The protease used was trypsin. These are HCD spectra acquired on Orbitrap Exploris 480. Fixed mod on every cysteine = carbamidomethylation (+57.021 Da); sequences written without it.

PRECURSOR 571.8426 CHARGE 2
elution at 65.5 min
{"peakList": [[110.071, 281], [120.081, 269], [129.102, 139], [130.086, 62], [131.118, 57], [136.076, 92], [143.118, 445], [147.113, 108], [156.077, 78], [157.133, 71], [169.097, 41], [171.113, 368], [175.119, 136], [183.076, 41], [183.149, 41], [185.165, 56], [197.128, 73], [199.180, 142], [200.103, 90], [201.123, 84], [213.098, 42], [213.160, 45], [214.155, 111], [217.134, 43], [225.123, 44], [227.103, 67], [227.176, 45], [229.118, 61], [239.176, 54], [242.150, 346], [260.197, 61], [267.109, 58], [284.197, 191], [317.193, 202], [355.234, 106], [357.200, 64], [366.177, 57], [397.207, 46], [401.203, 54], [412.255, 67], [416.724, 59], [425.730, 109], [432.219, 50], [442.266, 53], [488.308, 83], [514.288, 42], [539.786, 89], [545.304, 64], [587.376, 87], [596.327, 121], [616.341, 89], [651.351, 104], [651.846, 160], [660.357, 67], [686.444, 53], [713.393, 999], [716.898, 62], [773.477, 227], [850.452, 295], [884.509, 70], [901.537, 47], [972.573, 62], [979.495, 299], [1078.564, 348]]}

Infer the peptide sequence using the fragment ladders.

The neutral mass calculated from the precursor m/z 571.8426 and charge 2+ is 1141.671 Da.

The y series is read from the C-terminus and starts from water plus a proton (19.018):
y1 147.113: +128.095 = K
y2 260.197: +113.084 = L/I
y4 488.308: +228.111 = possibly D + L/I, or E + V, or M + P (order not shown)
y5 587.376: +99.068 = V
y6 686.444: +99.068 = V
y7 773.477: +87.033 = S
y8 901.537: +128.060 = Q
y9 972.573: +71.036 = A
From the last y ion to the intact peptide (MH+): 170.10 = possibly A + V, or G + L/I (order not shown)

In the b series, reading runs from the N-terminus and begins at a proton (1.007):
b2 171.113: +170.106 = possibly A + V, or G + L/I (order not shown)
b3 242.150: +71.037 = A

From these steps alone: {170.106}AQSVV{228.111}LK. Read L as L or I.

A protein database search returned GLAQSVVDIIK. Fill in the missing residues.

The gap of 170.106 is GL, calculated 170.106.
The gap of 228.111 is DI, calculated 228.111.
Calculated mass 1141.671 Da; observed 1141.671 Da.

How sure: secure
Peak identities: a2 143.12; b2 171.11; b3 242.15; y7 773.48; y1-H2O 129.10; a3 214.16; y1 147.11; y5 587.38; y4 488.31; y8-NH3 884.51; y1-NH3 130.09; y9 972.57; y2 260.20; int(SVVD) 401.20; y6 686.44; y8-H2O^2 442.27; y8 901.54